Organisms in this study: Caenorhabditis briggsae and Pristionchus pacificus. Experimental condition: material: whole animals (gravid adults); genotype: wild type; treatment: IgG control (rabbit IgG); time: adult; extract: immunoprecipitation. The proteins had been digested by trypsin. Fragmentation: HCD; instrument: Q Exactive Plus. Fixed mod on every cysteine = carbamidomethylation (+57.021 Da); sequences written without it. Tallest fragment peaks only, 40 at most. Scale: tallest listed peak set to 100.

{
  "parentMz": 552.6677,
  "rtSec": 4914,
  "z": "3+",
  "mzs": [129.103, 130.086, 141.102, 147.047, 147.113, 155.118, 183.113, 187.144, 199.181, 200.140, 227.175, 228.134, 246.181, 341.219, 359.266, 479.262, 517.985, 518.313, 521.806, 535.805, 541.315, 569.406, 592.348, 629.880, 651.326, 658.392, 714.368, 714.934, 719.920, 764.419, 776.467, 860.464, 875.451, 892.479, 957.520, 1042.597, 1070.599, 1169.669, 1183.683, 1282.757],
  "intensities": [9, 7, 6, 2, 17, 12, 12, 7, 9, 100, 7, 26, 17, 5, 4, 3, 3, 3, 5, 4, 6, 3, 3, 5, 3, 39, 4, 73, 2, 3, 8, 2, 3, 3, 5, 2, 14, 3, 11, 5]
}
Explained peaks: {"y1 +K": 147.113, "y2 +V": 246.181, "y3 +I": 359.266, "y5 +PI": 569.406, "y11++": 629.880, "y12++ +G": 658.392, "y13++ +L": 714.934, "b2 +NI": 228.134, "b3 +L": 341.219, "y1-H2O": 129.103, "y1-NH3": 130.086, "a2": 200.140, "internal IL-CO": 199.181, "internal IL": 227.175}
Best hit: NILGGTVFREPIIVK
Reliability: secure
Molecular formula: C77H130N20O20 | Precursor error: +2.6 ppm | Explained intensity: 71% | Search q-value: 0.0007